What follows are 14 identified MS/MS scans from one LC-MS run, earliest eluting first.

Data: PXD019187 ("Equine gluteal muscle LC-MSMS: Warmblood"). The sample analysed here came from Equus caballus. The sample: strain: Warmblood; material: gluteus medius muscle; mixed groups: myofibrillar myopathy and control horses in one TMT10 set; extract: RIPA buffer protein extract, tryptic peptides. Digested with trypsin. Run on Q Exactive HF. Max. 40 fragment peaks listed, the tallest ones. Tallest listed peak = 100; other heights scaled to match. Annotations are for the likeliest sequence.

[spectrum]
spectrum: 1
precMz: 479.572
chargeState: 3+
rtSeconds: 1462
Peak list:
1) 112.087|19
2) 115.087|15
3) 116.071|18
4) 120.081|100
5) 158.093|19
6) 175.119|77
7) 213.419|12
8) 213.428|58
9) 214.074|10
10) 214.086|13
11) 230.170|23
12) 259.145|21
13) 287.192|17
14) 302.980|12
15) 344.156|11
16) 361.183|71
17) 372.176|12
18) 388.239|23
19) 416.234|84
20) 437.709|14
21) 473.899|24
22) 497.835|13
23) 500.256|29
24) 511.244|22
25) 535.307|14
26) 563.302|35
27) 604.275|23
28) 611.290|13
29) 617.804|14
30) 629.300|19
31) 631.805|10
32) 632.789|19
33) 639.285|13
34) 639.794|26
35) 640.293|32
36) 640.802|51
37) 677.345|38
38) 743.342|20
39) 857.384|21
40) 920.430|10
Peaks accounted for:
mz,ion
175.119,y1 +R
361.183,y3 +GE
259.145,y4^2 +R
437.709,y7^2 +NNE
511.244,y8^2 +F
287.192,b1 +[TMT6plex]-G
416.234,b2 +E
563.302,b3 +F
677.345,b4 +N
920.430,b6 +NE
631.805,b9^2 +RGE
158.093,y1-NH3
344.156,y3-NH3
500.256,y4-NH3
629.300,y5-NH3
743.342,y6-NH3
372.176,y6-NH3^2
857.384,y7-NH3
388.239,a2
535.307,a3
473.899,p-NH3^3
112.087,Imm-R-NH3
120.081,Imm-F
230.170,whole tag
Interpretation: [TMT6plex]-GEFNNERGER
Estimated confidence: 99%

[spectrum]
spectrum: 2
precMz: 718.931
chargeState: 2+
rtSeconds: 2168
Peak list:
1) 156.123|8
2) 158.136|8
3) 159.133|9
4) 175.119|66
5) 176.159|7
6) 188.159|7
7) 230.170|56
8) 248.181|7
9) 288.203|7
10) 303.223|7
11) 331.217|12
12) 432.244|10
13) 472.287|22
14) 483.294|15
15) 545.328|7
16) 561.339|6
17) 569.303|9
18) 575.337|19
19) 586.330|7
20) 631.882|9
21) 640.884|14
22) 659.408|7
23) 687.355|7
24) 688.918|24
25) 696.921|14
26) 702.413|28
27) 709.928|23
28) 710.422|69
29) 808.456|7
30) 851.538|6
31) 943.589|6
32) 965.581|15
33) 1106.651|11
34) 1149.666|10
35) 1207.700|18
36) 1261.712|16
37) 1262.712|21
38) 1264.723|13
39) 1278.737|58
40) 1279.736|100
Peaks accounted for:
mz,ion
175.119,y1 +R
288.203,y2 +L
472.287,y4 +PS
586.330,y5 +N
943.589,y6 +K[TMT6plex]
1106.651,y7 +Y
331.217,b1 +[TMT6plex]-T
851.538,b3 +YK[TMT6plex]
965.581,b4 +N
483.294,b4^2
1149.666,b6 +PS
575.337,b6^2
631.882,b7^2 +L
569.303,y5-NH3
303.223,a1
709.928,p-H2O^2
710.422,p-NH3^2
230.170,whole tag
Interpretation: [TMT6plex]-TYK[TMT6plex]NPSLR
Estimated confidence: 99%

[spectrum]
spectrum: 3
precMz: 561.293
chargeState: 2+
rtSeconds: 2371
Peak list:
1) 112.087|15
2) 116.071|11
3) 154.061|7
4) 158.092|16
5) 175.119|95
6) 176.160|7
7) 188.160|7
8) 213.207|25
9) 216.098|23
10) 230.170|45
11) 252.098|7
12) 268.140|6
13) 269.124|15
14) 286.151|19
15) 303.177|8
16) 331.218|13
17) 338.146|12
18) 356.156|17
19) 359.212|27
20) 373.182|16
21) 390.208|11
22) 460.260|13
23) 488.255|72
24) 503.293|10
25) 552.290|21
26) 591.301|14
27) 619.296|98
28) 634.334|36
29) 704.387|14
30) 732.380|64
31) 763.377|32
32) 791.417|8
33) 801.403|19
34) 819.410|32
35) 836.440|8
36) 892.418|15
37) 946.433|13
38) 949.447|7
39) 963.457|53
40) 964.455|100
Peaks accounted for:
mz,ion
175.119,y1 +R
303.177,y2 +Q
390.208,y3 +S
503.293,y4 +L
634.334,y5 +M
763.377,y6 +E
359.212,b1 +[TMT6plex]-E
488.255,b2 +E
619.296,b3 +M
732.380,b4 +L
819.410,b5 +S
158.092,y1-NH3
286.151,y2-NH3
373.182,y3-NH3
801.403,b5-H2O
331.218,a1
460.260,a2
591.301,a3
704.387,a4
791.417,a5
552.290,p-H2O^2
216.098,int SQ
112.087,Imm-R-NH3
230.170,whole tag
Interpretation: [TMT6plex]-EEMLSQR
Estimated confidence: 99%

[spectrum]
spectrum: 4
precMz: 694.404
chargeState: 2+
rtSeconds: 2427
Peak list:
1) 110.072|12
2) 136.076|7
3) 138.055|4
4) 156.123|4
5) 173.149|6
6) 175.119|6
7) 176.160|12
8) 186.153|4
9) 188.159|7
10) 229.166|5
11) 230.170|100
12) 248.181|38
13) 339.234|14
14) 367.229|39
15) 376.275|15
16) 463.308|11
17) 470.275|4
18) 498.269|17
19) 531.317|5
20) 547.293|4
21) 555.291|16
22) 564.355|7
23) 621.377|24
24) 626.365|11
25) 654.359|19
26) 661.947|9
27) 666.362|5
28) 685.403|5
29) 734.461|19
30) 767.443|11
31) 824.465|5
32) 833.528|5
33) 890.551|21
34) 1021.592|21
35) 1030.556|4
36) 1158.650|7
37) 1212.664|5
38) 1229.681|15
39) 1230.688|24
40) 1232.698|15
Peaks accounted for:
mz,ion
376.275,y1 +K[TMT6plex]
463.308,y2 +S
564.355,y3 +T
621.377,y4 +G
734.461,y5 +L
833.528,y6 +V
890.551,y7 +G
1021.592,y8 +M
367.229,b1 +[TMT6plex]-H
498.269,b2 +M
555.291,b3 +G
654.359,b4 +V
767.443,b5 +L
824.465,b6 +G
339.234,a1
470.275,a2
626.365,a4
685.403,p-H2O^2
110.072,Imm-H
230.170,whole tag
Interpretation: [TMT6plex]-HMGVLGTSK[TMT6plex]
Estimated confidence: 99%

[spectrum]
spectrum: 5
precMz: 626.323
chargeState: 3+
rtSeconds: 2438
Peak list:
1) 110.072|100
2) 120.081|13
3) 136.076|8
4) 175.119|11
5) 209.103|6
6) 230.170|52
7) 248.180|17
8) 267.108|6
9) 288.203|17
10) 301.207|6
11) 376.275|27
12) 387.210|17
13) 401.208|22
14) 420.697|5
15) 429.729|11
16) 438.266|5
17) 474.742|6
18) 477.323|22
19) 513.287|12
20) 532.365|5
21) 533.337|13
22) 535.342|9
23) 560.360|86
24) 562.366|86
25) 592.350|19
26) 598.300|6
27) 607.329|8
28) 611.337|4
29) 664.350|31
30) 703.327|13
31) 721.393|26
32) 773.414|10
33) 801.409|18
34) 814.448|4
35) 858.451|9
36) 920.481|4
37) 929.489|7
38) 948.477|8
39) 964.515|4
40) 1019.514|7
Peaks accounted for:
mz,ion
376.275,y1 +K[TMT6plex]
477.323,y2 +T
592.350,y3 +D
721.393,y4 +E
858.451,y5 +H
429.729,y5^2
929.489,y6 +A
607.329,b3 +[TMT6plex]-FTE
664.350,b4 +G
801.409,b5 +H
401.208,b5^2
948.477,b6 +F
474.742,b6^2
1019.514,b7 +A
598.300,y8-H2O^2
773.414,a5
920.481,a6
209.103,int AH
267.108,int HE
110.072,Imm-H
120.081,Imm-F
230.170,whole tag
Interpretation: [TMT6plex]-FTEGHFAHEDTK[TMT6plex]
Estimated confidence: 99%

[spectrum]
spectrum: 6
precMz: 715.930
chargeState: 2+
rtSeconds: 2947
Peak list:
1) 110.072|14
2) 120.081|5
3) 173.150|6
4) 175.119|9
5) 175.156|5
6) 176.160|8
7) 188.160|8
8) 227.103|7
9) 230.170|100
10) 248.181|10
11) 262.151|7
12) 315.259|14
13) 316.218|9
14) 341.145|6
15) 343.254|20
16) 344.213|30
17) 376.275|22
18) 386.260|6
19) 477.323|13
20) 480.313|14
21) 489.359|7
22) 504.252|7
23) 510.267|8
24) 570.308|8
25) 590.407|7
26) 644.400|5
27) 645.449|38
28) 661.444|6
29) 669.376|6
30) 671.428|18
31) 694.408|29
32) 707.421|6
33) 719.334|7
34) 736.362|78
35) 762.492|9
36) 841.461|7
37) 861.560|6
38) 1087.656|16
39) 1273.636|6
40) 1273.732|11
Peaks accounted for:
mz,ion
376.275,y1 +K[TMT6plex]
477.323,y2 +T
590.407,y3 +I
661.444,y4 +A
762.492,y5 +T
861.560,y6 +V
1087.656,y8 +PE
344.213,b1 +[TMT6plex]-N
570.308,b3 +PE
669.376,b4 +V
841.461,b6 +TA
316.218,a1
707.421,p-NH3^2
230.170,whole tag
Interpretation: [TMT6plex]-NPEVTAITK[TMT6plex]
Estimated confidence: 99%

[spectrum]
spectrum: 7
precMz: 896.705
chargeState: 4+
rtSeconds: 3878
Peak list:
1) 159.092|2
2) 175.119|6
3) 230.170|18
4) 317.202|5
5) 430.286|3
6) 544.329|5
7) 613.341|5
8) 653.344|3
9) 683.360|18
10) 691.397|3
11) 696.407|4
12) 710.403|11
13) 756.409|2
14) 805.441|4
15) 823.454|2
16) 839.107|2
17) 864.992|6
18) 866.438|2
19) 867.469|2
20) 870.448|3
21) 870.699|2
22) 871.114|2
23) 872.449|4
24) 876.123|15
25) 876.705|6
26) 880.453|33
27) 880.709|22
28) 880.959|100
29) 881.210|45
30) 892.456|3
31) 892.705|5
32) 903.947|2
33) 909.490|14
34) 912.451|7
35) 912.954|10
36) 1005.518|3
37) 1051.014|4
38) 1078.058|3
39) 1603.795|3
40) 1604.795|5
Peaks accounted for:
mz,ion
175.119,y1 +R
613.341,y5
909.490,y8 +PAQ
683.360,y11^2 +NWR
912.451,y15^2
317.202,b1 +[TMT6plex]-S
430.286,b2 +L
544.329,b3 +N
691.397,b4 +F
805.441,b5 +N
1005.518,b7 +AE
710.403,b9^2 +GK[TMT6plex]
823.454,b11^2 +PE
880.959,b12^2 +D
892.456,b19^3
880.453,y15-CH4SO^2
903.947,y15-NH3^2
872.449,b12-NH3^2
880.709,p-CH4SO^4
159.092,Imm-W
230.170,whole tag
912.954,y15^2 isotope
Interpretation: [TMT6plex]-SLNFNAEGK[TMT6plex]PEDPM[Oxidation]VDNWRPAQPLNNR
Estimated confidence: 99%

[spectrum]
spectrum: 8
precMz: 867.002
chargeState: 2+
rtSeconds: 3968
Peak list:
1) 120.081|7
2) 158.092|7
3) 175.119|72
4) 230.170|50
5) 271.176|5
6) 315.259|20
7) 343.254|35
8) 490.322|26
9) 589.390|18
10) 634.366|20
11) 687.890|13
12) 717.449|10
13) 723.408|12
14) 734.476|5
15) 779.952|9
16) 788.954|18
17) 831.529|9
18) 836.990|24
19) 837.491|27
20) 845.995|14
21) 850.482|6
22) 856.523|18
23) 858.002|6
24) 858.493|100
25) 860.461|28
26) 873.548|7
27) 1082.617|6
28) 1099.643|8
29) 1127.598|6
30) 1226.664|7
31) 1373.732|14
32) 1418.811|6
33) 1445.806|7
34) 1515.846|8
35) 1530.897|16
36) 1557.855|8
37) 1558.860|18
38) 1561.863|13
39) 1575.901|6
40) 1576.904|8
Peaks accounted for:
mz,ion
175.119,y1 +R
634.366,y5
860.461,y7 +PE
343.254,b1 +[TMT6plex]-L
490.322,b2 +F
589.390,b3 +V
717.449,b4 +Q
873.548,b5 +R
1099.643,b7 +PE
687.890,b9^2 +FQ
1445.806,b10 +A
723.408,b10^2
779.952,b11^2 +L
158.092,y1-NH3
271.176,y2-NH3
1127.598,y9-NH3
1226.664,y10-NH3
1373.732,y11-NH3
856.523,b5-NH3
1082.617,b7-NH3
315.259,a1
858.002,p-H2O^2
858.493,p-NH3^2
120.081,Imm-F
230.170,whole tag
Interpretation: [TMT6plex]-LFVQRPEFQALR
Estimated confidence: 99%

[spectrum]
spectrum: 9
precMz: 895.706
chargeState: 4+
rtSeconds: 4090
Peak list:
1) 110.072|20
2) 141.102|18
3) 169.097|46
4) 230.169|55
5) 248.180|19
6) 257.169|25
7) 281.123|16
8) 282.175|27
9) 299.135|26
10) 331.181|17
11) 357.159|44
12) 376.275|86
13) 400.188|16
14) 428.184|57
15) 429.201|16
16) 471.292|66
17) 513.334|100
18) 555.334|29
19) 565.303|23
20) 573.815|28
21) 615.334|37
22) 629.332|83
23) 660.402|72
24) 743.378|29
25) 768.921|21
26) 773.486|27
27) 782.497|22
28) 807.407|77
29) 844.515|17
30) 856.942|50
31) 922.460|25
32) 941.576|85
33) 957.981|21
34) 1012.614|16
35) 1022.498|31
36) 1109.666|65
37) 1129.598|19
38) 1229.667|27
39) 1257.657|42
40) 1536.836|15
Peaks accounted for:
mz,ion
376.275,y1 +K[TMT6plex]
513.334,y2 +H
257.169,y2^2
660.402,y3 +F
773.486,y4 +L
941.576,y6 +PA
471.292,y6^2
1012.614,y7 +A
1109.666,y8 +P
555.334,y8^2
1536.836,y12
768.921,y12^2
1129.598,b8
565.303,b8^2
1257.657,b9 +Q
629.332,b9^2
743.378,b11^2 +PM
807.407,b12^2 +Q
856.942,b13^2 +V
922.460,b14^2 +M
957.981,b15^2 +A
1022.498,b16^2 +E
1229.667,a9
141.102,int PA-CO
169.097,int PA
281.123,int PSN-H2O
299.135,int PSN
357.159,int QPM
428.184,int EPSN
110.072,Imm-H
230.169,whole tag
Interpretation: [TMT6plex]-MREAALNNQPMQVMAEPSNEPAPALFHK[TMT6plex]
Estimated confidence: 99%

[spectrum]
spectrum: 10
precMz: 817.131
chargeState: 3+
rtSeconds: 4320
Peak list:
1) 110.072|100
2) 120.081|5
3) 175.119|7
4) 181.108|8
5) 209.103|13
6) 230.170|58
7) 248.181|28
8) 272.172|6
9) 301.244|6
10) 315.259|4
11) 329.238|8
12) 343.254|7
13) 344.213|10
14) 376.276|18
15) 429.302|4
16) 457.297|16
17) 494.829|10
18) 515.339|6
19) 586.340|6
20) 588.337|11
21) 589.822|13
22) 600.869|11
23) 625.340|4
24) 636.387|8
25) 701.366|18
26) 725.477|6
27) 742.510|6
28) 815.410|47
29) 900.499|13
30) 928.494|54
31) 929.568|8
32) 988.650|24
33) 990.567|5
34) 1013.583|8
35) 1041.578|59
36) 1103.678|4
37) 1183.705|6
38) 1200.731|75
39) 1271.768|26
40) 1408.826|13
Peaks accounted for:
mz,ion
175.119,y1 +R
272.172,y2 +P
742.510,y4 +IK[TMT6plex]
988.650,y6 +FV
494.829,y6^2
1103.678,y7 +D
1200.731,y8 +P
600.869,y8^2
1271.768,y9 +A
636.387,y9^2
1408.826,y10 +H
343.254,b1 +[TMT6plex]-L
457.297,b2 +N
586.340,b3 +E
701.366,b4 +D
815.410,b5 +N
928.494,b6 +L
1041.578,b7 +L
589.822,b8^2 +H
625.340,b9^2 +A
1183.705,y8-NH3
315.259,a1
429.302,a2
900.499,a6
1013.583,a7
181.108,int HA-CO
209.103,int HA
929.568,int PDFVIK[TMT6plex]
110.072,Imm-H
120.081,Imm-F
230.170,whole tag
Interpretation: [TMT6plex]-LNEDNLLHAPDFVIK[TMT6plex]PR
Estimated confidence: 99%

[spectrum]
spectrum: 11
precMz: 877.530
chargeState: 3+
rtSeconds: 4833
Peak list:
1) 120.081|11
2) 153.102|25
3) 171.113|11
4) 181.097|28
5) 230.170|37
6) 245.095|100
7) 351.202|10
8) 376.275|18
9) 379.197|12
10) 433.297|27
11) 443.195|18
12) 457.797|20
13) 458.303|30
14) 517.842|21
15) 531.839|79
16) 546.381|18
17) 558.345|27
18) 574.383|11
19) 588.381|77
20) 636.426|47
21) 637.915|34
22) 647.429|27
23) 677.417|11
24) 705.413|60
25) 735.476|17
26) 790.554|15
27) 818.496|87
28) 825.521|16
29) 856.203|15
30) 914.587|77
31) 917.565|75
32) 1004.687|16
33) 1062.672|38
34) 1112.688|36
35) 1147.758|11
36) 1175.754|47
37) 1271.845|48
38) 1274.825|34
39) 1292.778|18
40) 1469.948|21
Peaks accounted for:
mz,ion
376.275,y1 +K[TMT6plex]
790.554,y3 +GK[TMT6plex]
1004.687,y5 +TL
1271.845,y8 +PGL
636.426,y8^2
1469.948,y10 +PT
735.476,y10^2
558.345,b4
705.413,b5 +F
818.496,b6 +L
917.565,b7 +V
677.417,a5
856.203,p-CH4SO^3
443.195,int PM[Oxidation]PT
120.081,Imm-F
230.170,whole tag
Interpretation: [TMT6plex]-GISAFLVPM[Oxidation]PTPGLTLGK[TMT6plex]K[TMT6plex]
Estimated confidence: 99%

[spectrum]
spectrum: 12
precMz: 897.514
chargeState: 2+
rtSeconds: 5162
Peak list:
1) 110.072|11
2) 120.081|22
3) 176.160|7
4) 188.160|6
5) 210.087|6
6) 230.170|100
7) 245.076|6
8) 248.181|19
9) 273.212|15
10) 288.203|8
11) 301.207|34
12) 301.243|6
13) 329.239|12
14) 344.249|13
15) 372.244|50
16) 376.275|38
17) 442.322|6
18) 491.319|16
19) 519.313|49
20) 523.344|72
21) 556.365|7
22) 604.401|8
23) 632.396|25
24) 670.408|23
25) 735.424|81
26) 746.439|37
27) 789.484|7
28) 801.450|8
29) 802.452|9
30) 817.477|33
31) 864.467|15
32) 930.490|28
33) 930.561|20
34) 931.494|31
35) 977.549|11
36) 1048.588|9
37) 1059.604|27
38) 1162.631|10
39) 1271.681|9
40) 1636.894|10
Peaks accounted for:
mz,ion
376.275,y1 +K[TMT6plex]
523.344,y2 +F
735.424,y4 +PD
864.467,y5 +E
977.549,y6 +L
1048.588,y7 +A
1162.631,y8 +N
301.207,b1 +[TMT6plex]-A
372.244,b2 +A
519.313,b3 +F
632.396,b4 +L
746.439,b5 +N
817.477,b6 +A
930.561,b7 +L
1059.604,b8 +E
1271.681,b10 +PD
273.212,a1
344.249,a2
491.319,a3
604.401,a4
789.484,a6
120.081,Imm-F
230.170,whole tag
Interpretation: [TMT6plex]-AAFLNALEPDFK[TMT6plex]
Estimated confidence: 99%

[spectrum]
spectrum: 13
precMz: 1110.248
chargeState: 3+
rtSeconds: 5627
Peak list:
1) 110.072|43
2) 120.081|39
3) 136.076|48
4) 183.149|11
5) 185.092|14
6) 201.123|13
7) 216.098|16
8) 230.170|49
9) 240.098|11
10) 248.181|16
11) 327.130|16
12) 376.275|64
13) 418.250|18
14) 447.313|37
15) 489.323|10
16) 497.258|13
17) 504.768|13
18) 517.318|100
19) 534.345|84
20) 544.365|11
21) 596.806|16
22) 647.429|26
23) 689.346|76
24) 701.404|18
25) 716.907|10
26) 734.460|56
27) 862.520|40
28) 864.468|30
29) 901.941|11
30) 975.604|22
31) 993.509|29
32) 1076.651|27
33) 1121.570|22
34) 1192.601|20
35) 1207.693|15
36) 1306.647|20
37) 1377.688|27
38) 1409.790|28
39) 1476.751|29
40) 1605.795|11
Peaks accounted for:
mz,ion
376.275,y1 +K[TMT6plex]
447.313,y2 +A
534.345,y3 +S
647.429,y4 +I
734.460,y5 +S
862.520,y6 +Q
975.604,y7 +L
1076.651,y8 +T
1207.693,y9 +M
1409.790,y11 +TT
418.250,b2 +[TMT6plex]-TS
517.318,b3 +V
701.404,b5 +PS
864.468,b6 +Y
993.509,b7 +E
1121.570,b8 +Q
1192.601,b9 +A
1306.647,b10 +N
1377.688,b11 +A
1476.751,b12 +V
1605.795,b13 +E
489.323,a3
185.092,int PS
201.123,int TV
216.098,int NT
136.076,Imm-Y
230.170,whole tag
Interpretation: [TMT6plex]-TSVPSYEQANAVENTVTTMTLQSISAK[TMT6plex]
Estimated confidence: 99%

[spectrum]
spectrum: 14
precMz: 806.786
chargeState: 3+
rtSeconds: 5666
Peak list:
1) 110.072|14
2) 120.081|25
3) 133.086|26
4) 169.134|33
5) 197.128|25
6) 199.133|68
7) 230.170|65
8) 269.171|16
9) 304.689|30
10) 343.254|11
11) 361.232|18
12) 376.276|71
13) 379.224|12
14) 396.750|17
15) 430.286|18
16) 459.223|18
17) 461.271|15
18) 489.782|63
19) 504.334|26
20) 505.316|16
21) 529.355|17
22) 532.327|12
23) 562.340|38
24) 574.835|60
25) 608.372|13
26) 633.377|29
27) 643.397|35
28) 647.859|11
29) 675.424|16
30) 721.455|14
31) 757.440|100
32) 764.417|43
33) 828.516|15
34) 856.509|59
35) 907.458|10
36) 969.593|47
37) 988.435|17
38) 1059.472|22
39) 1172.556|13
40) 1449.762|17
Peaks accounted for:
mz,ion
376.276,y1 +K[TMT6plex]
504.334,y2 +Q
633.377,y3 +E
764.417,y4 +M
1449.762,y10
343.254,b1 +[TMT6plex]-I
430.286,b2 +S
529.355,b3 +V
643.397,b4 +N
757.440,b5 +N
856.509,b6 +V
969.593,b7 +L
828.516,a6
169.134,int PV-CO
197.128,int PV
459.223,int PVFD
120.081,Imm-F
230.170,whole tag
Interpretation: [TMT6plex]-ISVNNVLPVFDNLMEQK[TMT6plex]
Estimated confidence: 99%